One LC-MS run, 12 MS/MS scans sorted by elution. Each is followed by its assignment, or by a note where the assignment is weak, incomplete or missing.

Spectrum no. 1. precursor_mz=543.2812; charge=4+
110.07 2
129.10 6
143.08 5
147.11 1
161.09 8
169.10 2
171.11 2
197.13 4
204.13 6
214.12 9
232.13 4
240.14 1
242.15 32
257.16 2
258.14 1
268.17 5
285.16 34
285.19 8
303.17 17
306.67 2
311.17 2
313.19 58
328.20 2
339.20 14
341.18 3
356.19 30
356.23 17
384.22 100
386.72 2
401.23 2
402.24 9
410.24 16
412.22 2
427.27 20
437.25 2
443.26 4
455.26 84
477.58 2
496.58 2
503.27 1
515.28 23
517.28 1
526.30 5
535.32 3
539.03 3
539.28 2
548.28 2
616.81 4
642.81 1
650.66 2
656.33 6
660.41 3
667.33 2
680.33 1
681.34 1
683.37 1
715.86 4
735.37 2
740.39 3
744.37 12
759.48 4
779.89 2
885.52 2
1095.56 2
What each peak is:
| m/z | ion |
|---|---|
| 147.11 | y1+ |
| 204.13 | y2+ |
| 386.72 | y7++ |
| 1095.56 | y10+ |
| 548.28 | y10++ |
| 616.81 | y11++ |
| 667.33 | y12++ |
| 715.86 | y13++ |
| 477.58 | y13+++ |
| 744.37 | y14++ |
| 496.58 | y14+++ |
| 779.89 | y15++ |
| 401.23 | b3+ |
| 515.28 | b4+ |
| 258.14 | b4++ |
| 306.67 | b5++ |
| 683.37 | b6+ |
| 740.39 | b7+ |
| 656.33 | b18+++ |
| 129.10 | y1-H2O+ |
| 539.28 | y10-H2O++ |
| 735.37 | y14-H2O++ |
| 539.03 | p-NH3++++ |
| 110.07 | imm. H |
Assignment: RMINPAGPTHGHEIRPSDGK [0.90]
Theoretical neutral mass: 2169.0862 Da
Intensity explained: 15%
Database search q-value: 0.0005
From protein: H(2)/formate:CoB-CoM heterodisulfide,ferredoxin reductase subunit A (hdrA, Q6LWL2)
Observed mass: 2169.096 Da

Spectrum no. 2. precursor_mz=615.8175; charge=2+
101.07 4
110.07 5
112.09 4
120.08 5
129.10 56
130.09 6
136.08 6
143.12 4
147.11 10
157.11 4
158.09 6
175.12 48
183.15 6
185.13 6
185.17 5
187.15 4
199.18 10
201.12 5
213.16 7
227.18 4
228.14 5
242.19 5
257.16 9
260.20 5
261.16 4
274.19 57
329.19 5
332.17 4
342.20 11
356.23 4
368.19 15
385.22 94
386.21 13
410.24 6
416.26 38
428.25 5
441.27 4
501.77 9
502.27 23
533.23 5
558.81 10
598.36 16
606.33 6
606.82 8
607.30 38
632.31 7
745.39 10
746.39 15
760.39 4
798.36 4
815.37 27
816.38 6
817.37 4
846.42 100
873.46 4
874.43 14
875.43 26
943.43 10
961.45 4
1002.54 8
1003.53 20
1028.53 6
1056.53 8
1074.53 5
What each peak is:
| m/z | ion |
|---|---|
| 175.12 | y1+ |
| 416.26 | y4+ |
| 846.42 | y8+ |
| 961.45 | y9+ |
| 1074.53 | y10+ |
| 385.22 | b3+ |
| 943.43 | b9+ |
| 1056.53 | b10+ |
| 157.11 | y1-H2O+ |
| 158.09 | y1-NH3+ |
| 368.19 | b3-NH3+ |
| 1028.53 | a10+ |
| 607.30 | p-NH3++ |
| 185.13 | internal-AI |
| 112.09 | imm. R-NH3 |
Assignment: RLDPSMDGAIR [0.99]
Theoretical neutral mass: 1229.6187 Da
Intensity explained: 44%
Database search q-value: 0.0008
From protein: Cell division protein FtsZ (ftsz2, Q6LX52)
Observed mass: 1229.620 Da

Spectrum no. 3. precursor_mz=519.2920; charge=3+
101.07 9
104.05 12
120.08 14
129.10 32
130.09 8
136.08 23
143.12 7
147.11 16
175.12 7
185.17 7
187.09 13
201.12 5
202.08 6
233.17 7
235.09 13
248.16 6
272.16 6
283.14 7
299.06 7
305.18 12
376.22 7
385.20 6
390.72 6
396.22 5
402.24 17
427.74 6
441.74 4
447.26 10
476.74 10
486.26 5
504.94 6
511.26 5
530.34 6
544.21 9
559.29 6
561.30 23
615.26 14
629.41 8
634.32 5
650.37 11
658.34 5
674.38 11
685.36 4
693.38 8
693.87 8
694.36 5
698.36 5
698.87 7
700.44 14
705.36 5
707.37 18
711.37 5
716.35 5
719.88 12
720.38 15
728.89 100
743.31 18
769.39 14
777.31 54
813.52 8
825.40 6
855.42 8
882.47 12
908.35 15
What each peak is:
| m/z | ion |
|---|---|
| 147.11 | y1+ |
| 248.16 | y2+ |
| 305.18 | y3+ |
| 376.22 | y4+ |
| 447.26 | y5+ |
| 561.30 | y6+ |
| 674.38 | y7+ |
| 693.38 | y13++ |
| 728.89 | y14++ |
| 272.16 | b3+ |
| 769.39 | b7+ |
| 385.20 | b7++ |
| 882.47 | b8+ |
| 441.74 | b8++ |
| 129.10 | y1-H2O+ |
| 130.09 | y1-NH3+ |
| 719.88 | y14-H2O++ |
| 720.38 | y14-NH3++ |
| 143.12 | a2+ |
| 693.87 | y13++ isotope |
Assignment: VATT(-h2o)REEILNAAGTK [0.35] / VATTREE(-h2o)ILNAAGTK [0.20] / VAT(-h2o)TREEILNAAGTK [0.20] / VATTRE(-h2o)EILNAAGTK [0.10]
From protein: Coenzyme F420 hydrogenase subunit beta (fruB, Q6LXG6)
Observed mass: 1554.854 Da

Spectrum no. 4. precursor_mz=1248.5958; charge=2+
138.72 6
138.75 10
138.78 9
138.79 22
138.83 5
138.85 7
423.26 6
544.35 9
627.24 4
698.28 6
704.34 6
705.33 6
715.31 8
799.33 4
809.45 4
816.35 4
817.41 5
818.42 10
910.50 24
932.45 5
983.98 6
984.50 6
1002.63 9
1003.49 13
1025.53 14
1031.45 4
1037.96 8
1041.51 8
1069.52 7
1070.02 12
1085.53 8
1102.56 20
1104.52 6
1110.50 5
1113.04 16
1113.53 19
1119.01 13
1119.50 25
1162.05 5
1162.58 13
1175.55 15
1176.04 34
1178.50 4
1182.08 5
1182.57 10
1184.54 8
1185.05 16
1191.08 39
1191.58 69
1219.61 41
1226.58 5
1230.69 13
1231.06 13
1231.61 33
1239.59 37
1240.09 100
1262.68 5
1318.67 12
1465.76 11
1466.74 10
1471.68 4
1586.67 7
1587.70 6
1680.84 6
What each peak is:
| m/z | ion |
|---|---|
| 423.26 | y3+ |
| 809.45 | y6+ |
| 910.50 | y7+ |
| 1025.53 | y8+ |
| 1162.58 | y9+ |
| 1219.61 | y10+ |
| 1318.67 | y11+ |
| 1465.76 | y12+ |
| 1680.84 | y14+ |
| 983.98 | y17++ |
| 1069.52 | y19++ |
| 1113.04 | y20++ |
| 1191.08 | y22++ |
| 715.31 | b8+ |
| 816.35 | b9+ |
| 1031.45 | b11+ |
| 1178.50 | b12+ |
| 1471.68 | b15+ |
| 1586.67 | b16+ |
| 1119.01 | b21++ |
| 1175.55 | b22++ |
| 1104.52 | y20-NH3++ |
| 1182.08 | y22-H2O++ |
| 1182.57 | y22-NH3++ |
| 627.24 | b7-NH3+ |
| 698.28 | b8-NH3+ |
| 799.33 | b9-NH3+ |
| 1110.50 | b21-NH3++ |
| 1239.59 | p-H2O++ |
| 1240.09 | p-NH3++ |
| 1070.02 | y19++ isotope |
| 1176.04 | b22++ isotope |
| 1191.58 | y22++ isotope |
Assignment: DGVSGNNATSQFVGHDTTREYLK [0.99]
Theoretical neutral mass: 2495.1677 Da
Intensity explained: 63%
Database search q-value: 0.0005
From protein: Small ribosomal subunit protein eS1 (rps3ae, Q6LZG0)
Observed mass: 2495.177 Da

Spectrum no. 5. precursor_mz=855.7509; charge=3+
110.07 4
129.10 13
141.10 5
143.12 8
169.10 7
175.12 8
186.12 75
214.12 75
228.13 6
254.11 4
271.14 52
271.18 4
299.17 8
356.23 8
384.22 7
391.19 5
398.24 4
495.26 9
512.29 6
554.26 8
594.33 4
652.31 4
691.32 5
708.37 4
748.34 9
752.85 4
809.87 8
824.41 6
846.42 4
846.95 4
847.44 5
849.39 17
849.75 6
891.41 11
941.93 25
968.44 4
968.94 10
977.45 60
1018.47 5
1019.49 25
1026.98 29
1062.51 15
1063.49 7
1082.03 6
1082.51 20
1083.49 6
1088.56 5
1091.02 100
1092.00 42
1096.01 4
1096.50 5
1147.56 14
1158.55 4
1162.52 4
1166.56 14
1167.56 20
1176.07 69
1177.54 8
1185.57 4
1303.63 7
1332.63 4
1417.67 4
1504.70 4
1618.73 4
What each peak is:
| m/z | ion |
|---|---|
| 175.12 | y1+ |
| 391.19 | y3+ |
| 554.26 | y4+ |
| 691.32 | y5+ |
| 748.34 | y6+ |
| 849.39 | y7+ |
| 1019.49 | y9+ |
| 1166.56 | y10+ |
| 1303.63 | y11+ |
| 652.31 | y11++ |
| 1417.67 | y12+ |
| 1504.70 | y13+ |
| 752.85 | y13++ |
| 1618.73 | y14+ |
| 809.87 | y14++ |
| 891.41 | y15++ |
| 941.93 | y16++ |
| 977.45 | y17++ |
| 1026.98 | y18++ |
| 1062.51 | y19++ |
| 1091.02 | y20++ |
| 1176.07 | y22++ |
| 214.12 | b2+ |
| 271.14 | b3+ |
| 384.22 | b4+ |
| 512.29 | b6+ |
| 968.44 | y17-H2O++ |
| 968.94 | y17-NH3++ |
| 1018.47 | y18-NH3++ |
| 1082.51 | y20-NH3++ |
| 1167.56 | y22-NH3++ |
| 254.11 | b3-NH3+ |
| 495.26 | b6-NH3+ |
| 594.33 | b7-NH3+ |
| 186.12 | a2+ |
| 849.75 | p-NH3+++ |
| 228.13 | internal-GIG |
| 299.17 | internal-GIGA |
| 110.07 | imm. H |
Assignment: NVGIGAVATYNSNHFGITGHYSER via the M+1 peak [0.99]
Theoretical neutral mass: 2563.2204 Da
Intensity explained: 80%
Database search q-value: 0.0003
From protein: L-sulfolactate dehydrogenase/(S)-hydroxyglutaric acid dehydrogenase (comC, Q6LY58)
Observed mass: 2564.231 Da (M+1 peak)

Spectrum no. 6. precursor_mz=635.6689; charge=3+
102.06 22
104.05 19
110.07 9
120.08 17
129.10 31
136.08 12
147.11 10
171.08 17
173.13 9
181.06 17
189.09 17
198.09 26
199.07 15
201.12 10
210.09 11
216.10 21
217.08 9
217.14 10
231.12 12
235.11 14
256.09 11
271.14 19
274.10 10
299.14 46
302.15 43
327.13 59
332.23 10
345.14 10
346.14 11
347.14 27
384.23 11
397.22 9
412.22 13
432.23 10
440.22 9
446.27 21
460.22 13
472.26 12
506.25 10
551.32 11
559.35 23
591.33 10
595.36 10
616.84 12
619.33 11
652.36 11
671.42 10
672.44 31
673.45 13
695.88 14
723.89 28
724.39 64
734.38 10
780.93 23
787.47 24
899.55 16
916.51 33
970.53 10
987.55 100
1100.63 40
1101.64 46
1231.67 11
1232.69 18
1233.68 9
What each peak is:
| m/z | ion |
|---|---|
| 147.11 | y1+ |
| 332.23 | y3+ |
| 446.27 | y4+ |
| 559.35 | y5+ |
| 672.44 | y6+ |
| 787.47 | y7+ |
| 916.51 | y8+ |
| 987.55 | y9+ |
| 1100.63 | y10+ |
| 1231.67 | y11+ |
| 723.89 | y14++ |
| 217.08 | b2+ |
| 274.10 | b3+ |
| 345.14 | b4+ |
| 129.10 | y1-H2O+ |
| 970.53 | y9-NH3+ |
| 199.07 | b2-H2O+ |
| 256.09 | b3-H2O+ |
| 327.13 | b4-H2O+ |
| 440.22 | b5-H2O+ |
| 102.06 | a1+ |
| 189.09 | a2+ |
| 198.09 | internal-SGA-H2O |
| 216.10 | internal-SGA |
| 347.14 | internal-GSAM |
| 104.05 | imm. M |
| 724.39 | y14++ isotope |
| 1101.64 | y10+ isotope |
Assignment: ESGAIGSAMIAEDILNGKK via the M+1 peak [0.99]
Theoretical neutral mass: 1902.9721 Da
Intensity explained: 59%
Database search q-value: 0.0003
From protein: UPF0285 protein MMP0642 (MMP0642, Q6LZI6)
Observed mass: 1903.985 Da (M+1 peak)

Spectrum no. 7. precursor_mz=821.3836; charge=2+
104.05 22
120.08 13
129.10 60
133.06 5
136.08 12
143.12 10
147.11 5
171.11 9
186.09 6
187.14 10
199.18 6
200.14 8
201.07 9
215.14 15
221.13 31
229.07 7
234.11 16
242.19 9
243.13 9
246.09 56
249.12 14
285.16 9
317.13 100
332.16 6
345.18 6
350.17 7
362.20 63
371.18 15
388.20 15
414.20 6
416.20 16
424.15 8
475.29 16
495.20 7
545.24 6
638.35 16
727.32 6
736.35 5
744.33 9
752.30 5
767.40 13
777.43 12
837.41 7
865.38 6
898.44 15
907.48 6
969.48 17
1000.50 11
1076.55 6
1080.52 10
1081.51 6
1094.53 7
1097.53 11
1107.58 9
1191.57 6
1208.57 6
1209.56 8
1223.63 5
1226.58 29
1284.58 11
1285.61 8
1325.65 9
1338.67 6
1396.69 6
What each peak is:
| m/z | ion |
|---|---|
| 133.06 | y1+ |
| 234.11 | y2+ |
| 362.20 | y3+ |
| 475.29 | y4+ |
| 638.35 | y5+ |
| 767.40 | y6+ |
| 898.44 | y7+ |
| 969.48 | y8+ |
| 1097.53 | y9+ |
| 1226.58 | y10+ |
| 1325.65 | y11+ |
| 1396.69 | y12+ |
| 246.09 | b2+ |
| 317.13 | b3+ |
| 416.20 | b4+ |
| 545.24 | b5+ |
| 744.33 | b7+ |
| 345.18 | y3-NH3+ |
| 1080.52 | y9-NH3+ |
| 1208.57 | y10-H2O+ |
| 1209.56 | y10-NH3+ |
| 229.07 | b2-NH3+ |
| 727.32 | b7-NH3+ |
| 388.20 | a4+ |
| 143.12 | internal-AV-CO |
| 171.11 | internal-AV |
| 186.09 | internal-NA |
| 242.19 | internal-IK |
| 285.16 | internal-NAV |
| 414.20 | internal-NAVE |
| 424.15 | internal-MEY |
| 495.20 | internal-AMEY |
| 104.05 | imm. M |
| 136.08 | imm. Y |
Assignment: MNAVEQAMEYIKTN [0.99]
Theoretical neutral mass: 1640.7538 Da
Intensity explained: 63%
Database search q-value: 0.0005
From protein: Glutamine synthetase (glnA, O59648)
Observed mass: 1640.753 Da

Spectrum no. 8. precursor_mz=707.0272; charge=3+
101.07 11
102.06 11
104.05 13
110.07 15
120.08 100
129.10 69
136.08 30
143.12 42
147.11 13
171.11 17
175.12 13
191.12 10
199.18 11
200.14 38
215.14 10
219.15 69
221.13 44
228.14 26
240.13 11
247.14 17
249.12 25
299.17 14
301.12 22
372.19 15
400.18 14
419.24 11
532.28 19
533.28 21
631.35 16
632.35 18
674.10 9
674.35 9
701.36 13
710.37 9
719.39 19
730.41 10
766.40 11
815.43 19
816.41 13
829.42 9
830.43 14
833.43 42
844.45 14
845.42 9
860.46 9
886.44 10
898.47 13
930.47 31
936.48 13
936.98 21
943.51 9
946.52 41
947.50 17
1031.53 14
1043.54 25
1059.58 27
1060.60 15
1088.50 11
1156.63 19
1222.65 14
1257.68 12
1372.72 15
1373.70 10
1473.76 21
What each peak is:
| m/z | ion |
|---|---|
| 147.11 | y1+ |
| 815.43 | y6+ |
| 930.47 | y7+ |
| 1043.54 | y8+ |
| 1156.63 | y9+ |
| 1257.68 | y10+ |
| 1473.76 | y12+ |
| 936.98 | y16++ |
| 247.14 | b2+ |
| 129.10 | y1-H2O+ |
| 219.15 | a2+ |
| 701.36 | p-NH3+++ |
| 301.12 | internal-GEN |
| 400.18 | internal-VGEN |
| 102.06 | imm. E |
| 120.08 | imm. F |
| 136.08 | imm. Y |
Assignment: FVGENVSETLIDEYFKTK [0.90]
Theoretical neutral mass: 2118.0521 Da
Intensity explained: 39%
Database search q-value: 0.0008
From protein: Small ribosomal subunit protein uS3 (rps3, Q6LXE7)
Observed mass: 2118.060 Da

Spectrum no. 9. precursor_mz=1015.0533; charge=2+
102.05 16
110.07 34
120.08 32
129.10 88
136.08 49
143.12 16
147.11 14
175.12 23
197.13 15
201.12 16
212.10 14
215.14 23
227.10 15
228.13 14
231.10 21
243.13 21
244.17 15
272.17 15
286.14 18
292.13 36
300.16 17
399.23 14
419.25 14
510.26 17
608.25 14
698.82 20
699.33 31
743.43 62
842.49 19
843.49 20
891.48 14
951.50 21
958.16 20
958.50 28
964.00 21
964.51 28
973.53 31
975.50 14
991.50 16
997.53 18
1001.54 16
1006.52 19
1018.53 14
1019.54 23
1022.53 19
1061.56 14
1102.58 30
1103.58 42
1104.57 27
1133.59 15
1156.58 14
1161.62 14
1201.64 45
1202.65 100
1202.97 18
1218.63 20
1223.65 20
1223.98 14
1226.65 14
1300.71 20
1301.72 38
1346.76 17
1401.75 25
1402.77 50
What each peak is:
| m/z | ion |
|---|---|
| 175.12 | y1+ |
| 272.17 | y2+ |
| 419.25 | y3+ |
| 743.43 | y6+ |
| 842.49 | y7+ |
| 973.53 | y8+ |
| 1102.58 | y9+ |
| 1201.64 | y10+ |
| 1300.71 | y11+ |
| 1401.75 | y12+ |
| 243.13 | b2+ |
| 300.16 | b3+ |
| 510.26 | b5-H2O+ |
| 102.05 | a1+ |
| 215.14 | a2+ |
| 286.14 | internal-GLD |
| 399.23 | internal-IGLD |
| 120.08 | imm. F |
| 1103.58 | y9+ isotope |
| 1202.65 | y10+ isotope |
| 1301.72 | y11+ isotope |
Assignment: EIGLDVTVVEMVPQVFPR via the M+1 peak [0.60] / ELGLDVTVVEMVPQVFPR via the M+1 peak [0.35]
Observed mass: 2028.092 Da (M+1 peak)

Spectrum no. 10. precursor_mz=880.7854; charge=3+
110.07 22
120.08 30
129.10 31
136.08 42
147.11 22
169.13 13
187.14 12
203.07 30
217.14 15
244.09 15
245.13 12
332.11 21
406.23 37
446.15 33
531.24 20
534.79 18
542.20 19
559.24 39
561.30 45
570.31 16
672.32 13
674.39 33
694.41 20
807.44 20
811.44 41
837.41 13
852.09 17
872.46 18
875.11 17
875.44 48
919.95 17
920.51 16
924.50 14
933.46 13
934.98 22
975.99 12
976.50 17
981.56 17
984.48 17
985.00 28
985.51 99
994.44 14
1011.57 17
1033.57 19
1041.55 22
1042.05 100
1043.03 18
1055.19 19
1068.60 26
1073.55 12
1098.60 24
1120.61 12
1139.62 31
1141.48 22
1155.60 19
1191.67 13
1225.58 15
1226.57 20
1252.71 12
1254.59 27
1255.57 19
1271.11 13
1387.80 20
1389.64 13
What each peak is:
| m/z | ion |
|---|---|
| 147.11 | y1+ |
| 561.30 | y5+ |
| 674.39 | y6+ |
| 811.44 | y7+ |
| 406.23 | y7++ |
| 981.56 | y9+ |
| 1068.60 | y10+ |
| 534.79 | y10++ |
| 1139.62 | y11+ |
| 570.31 | y11++ |
| 1252.71 | y12+ |
| 985.00 | y18++ |
| 1041.55 | y19++ |
| 203.07 | b2+ |
| 332.11 | b3+ |
| 446.15 | b4+ |
| 559.24 | b5+ |
| 672.32 | b6+ |
| 1225.58 | b11+ |
| 129.10 | y1-H2O+ |
| 875.44 | y16-NH3++ |
| 975.99 | y18-H2O++ |
| 976.50 | y18-NH3++ |
| 542.20 | b5-NH3+ |
| 531.24 | a5+ |
| 875.11 | p-NH3+++ |
| 244.09 | internal-EN |
| 110.07 | imm. H |
| 136.08 | imm. Y |
| 1226.57 | b11+ isotope |
Assignment: SDENLLTTLDTYLASGIHIGTQQK + a sodium ion in place of a proton (+21.982 Da) (site open) [0.90]
From protein: Small ribosomal subunit protein uS2 (rps2, Q6LZG2)
Observed mass: 2639.334 Da

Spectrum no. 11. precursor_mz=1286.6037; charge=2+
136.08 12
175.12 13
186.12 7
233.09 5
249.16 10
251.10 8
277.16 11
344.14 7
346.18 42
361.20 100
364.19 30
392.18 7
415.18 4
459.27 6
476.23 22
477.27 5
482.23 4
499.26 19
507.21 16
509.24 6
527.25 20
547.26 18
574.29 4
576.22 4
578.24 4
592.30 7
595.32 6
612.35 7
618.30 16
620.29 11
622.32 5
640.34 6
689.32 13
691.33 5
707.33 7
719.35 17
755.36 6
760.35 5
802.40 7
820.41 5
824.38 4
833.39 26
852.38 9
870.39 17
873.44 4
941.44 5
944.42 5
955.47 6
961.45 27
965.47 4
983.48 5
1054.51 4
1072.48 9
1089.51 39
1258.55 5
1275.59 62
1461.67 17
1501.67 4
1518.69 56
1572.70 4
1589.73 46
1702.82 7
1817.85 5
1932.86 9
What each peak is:
| m/z | ion |
|---|---|
| 175.12 | y1+ |
| 361.20 | y2+ |
| 476.23 | y3+ |
| 547.26 | y4+ |
| 618.30 | y5+ |
| 719.35 | y6+ |
| 833.39 | y7+ |
| 961.45 | y8+ |
| 1089.51 | y9+ |
| 1275.59 | y10+ |
| 1461.67 | y11+ |
| 1518.69 | y12+ |
| 1589.73 | y13+ |
| 1702.82 | y14+ |
| 1817.85 | y15+ |
| 1932.86 | y16+ |
| 251.10 | b2+ |
| 364.19 | b3+ |
| 527.25 | b4+ |
| 640.34 | b5+ |
| 755.36 | b6+ |
| 870.39 | b7+ |
| 983.48 | b8+ |
| 1054.51 | b9+ |
| 944.42 | y8-NH3+ |
| 1072.48 | y9-NH3+ |
| 1258.55 | y10-NH3+ |
| 1501.67 | y12-NH3+ |
| 1572.70 | y13-NH3+ |
| 233.09 | b2-H2O+ |
| 346.18 | b3-H2O+ |
| 509.24 | b4-H2O+ |
| 622.32 | b5-H2O+ |
| 852.38 | b7-H2O+ |
| 965.47 | b8-H2O+ |
| 499.26 | a4+ |
| 612.35 | a5+ |
| 955.47 | a8+ |
| 249.16 | internal-LY-CO |
| 277.16 | internal-LY |
| 392.18 | internal-YID |
| 415.18 | internal-DDIA |
| 477.27 | internal-SLYI |
| 507.21 | internal-YIDD |
| 136.08 | imm. Y |
Assignment: YSLYIDDIAGWWQQNTAADWR [0.99]
Theoretical neutral mass: 2571.1819 Da
Intensity explained: 87%
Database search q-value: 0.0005
From protein: A-type ATP synthase subunit A (atpA, Q6LYE7)
Observed mass: 2571.193 Da

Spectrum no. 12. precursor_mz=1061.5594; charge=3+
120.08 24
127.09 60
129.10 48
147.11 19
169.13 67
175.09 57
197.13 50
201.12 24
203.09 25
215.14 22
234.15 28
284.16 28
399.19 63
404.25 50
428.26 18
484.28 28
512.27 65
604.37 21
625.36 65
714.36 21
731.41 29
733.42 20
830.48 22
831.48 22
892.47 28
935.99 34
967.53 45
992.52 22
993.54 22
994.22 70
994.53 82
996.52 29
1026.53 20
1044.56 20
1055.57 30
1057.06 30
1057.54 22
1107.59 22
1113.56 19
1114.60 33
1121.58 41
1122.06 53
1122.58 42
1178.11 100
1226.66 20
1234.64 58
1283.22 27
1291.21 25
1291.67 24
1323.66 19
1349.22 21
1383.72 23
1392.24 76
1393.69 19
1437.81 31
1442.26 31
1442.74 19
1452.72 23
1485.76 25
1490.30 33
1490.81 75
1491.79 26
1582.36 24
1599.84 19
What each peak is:
| m/z | ion |
|---|---|
| 147.11 | y1+ |
| 234.15 | y2+ |
| 404.25 | y4+ |
| 604.37 | y6+ |
| 733.42 | y7+ |
| 967.53 | y9+ |
| 1114.60 | y10+ |
| 1485.76 | y13+ |
| 892.47 | y16++ |
| 935.99 | y17++ |
| 992.52 | y18++ |
| 1057.06 | y19++ |
| 1121.58 | y20++ |
| 1178.11 | y21++ |
| 1234.64 | y22++ |
| 1291.21 | y23++ |
| 1392.24 | y25++ |
| 1490.30 | y27++ |
| 203.09 | b2+ |
| 714.36 | b7+ |
| 129.10 | y1-H2O+ |
| 1383.72 | y25-NH3++ |
| 175.09 | a2+ |
| 1055.57 | p-NH3+++ |
| 284.16 | internal-PVS |
| 399.19 | internal-PVSD |
| 120.08 | imm. F |
| 1490.81 | y27++ isotope |
Assignment: AMPVSDLIIEEISGKIQNEFSFETVGISK via the M+1 peak [0.99]
Theoretical neutral mass: 3180.6264 Da
Intensity explained: 48%
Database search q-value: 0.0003
From protein: Gamma-glutamyl:cysteine ligase YbdK (ATP-grasp superfamily) (MMP0437, Q6M035)
Observed mass: 3181.656 Da (M+1 peak)

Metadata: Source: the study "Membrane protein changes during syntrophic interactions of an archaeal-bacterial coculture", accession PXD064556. Organisms in this study: Nitratidesulfovibrio vulgaris str. Hildenborough and Methanococcus maripaludis S2. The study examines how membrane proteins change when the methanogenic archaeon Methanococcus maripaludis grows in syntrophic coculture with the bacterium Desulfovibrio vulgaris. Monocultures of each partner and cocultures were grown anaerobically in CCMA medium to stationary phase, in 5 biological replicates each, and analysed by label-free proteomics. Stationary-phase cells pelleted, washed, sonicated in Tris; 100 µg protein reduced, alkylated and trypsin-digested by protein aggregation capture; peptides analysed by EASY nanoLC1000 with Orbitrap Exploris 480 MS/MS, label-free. Conditions of this sample: treatment: monoculture; material: whole cells; medium: CCMA medium, anaerobic, 37 °C; time: stationary phase. Digestion was done with trypsin. MS instrument: Orbitrap Exploris 480 | fragmentation: HCD.